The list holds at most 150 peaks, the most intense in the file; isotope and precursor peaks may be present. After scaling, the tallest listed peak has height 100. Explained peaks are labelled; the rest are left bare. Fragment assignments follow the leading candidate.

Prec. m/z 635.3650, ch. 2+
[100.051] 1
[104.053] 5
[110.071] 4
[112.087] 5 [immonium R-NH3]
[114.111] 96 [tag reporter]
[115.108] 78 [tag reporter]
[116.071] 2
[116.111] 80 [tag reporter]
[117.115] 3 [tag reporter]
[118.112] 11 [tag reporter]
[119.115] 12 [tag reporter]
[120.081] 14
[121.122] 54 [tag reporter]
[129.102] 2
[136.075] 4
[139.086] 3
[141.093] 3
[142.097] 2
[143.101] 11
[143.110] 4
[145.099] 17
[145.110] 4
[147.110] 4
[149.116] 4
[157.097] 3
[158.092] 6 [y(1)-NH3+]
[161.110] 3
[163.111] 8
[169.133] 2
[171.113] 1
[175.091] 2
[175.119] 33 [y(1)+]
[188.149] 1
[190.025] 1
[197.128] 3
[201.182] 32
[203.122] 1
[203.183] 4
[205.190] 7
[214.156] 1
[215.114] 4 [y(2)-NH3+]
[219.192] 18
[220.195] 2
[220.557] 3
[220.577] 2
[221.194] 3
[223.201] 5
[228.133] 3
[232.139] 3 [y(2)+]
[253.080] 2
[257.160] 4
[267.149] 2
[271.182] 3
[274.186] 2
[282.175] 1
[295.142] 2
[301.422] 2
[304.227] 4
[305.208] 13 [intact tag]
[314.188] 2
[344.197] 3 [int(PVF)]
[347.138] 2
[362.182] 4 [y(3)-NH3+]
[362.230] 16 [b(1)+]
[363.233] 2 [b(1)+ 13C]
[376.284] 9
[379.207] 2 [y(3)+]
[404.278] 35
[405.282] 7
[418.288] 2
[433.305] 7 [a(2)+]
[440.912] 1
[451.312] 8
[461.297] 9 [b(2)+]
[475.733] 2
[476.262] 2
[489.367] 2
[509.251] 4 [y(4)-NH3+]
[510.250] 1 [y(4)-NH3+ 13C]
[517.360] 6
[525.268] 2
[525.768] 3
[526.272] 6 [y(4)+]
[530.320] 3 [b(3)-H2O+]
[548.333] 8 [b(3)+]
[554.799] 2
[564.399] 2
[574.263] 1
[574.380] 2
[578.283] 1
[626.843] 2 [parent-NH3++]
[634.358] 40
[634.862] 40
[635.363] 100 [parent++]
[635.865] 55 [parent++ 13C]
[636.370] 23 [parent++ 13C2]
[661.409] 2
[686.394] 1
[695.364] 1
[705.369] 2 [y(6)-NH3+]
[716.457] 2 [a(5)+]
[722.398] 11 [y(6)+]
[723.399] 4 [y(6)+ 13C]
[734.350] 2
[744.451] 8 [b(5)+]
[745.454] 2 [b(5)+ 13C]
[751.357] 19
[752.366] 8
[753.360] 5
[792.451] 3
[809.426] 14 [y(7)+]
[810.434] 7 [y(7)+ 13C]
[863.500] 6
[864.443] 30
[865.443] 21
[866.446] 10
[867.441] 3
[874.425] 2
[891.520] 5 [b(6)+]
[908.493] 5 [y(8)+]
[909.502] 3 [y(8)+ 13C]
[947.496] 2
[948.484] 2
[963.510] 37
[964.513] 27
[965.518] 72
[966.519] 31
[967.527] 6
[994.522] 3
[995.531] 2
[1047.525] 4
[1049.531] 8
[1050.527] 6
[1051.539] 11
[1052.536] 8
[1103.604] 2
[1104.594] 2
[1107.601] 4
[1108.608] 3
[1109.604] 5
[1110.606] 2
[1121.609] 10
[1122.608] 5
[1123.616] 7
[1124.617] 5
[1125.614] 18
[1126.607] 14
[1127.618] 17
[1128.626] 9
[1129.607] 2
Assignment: [+304.2054]-GVSPVFFGR, 0.99
Modified residues: an iTRAQ 8-plex tag on the N-terminus
Theoretical neutral mass: 1268.7184 Da
Bond coverage: 7 of 8
Precursor neutral mass: 1268.715 Da
Further peaks fit a co-eluting peptide: [+304.2054]-VIGSMAMVR (2+, m/z 634.36): y(2)+ (274.186); y(4)+ (476.262); b(2)+ (517.360); b(3)+ (574.380); y(7)+ (751.357); b(5)+ (792.451); y(8)+ (864.443)

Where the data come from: This sample is of Penaeus vannamei origin. Conditions of this sample: material: hepatopancreas; treatment: white spot syndrome virus infection; time: 12 h post infection. Proteins were digested with trypsin. Acquisition instrument: Q Exactive HF.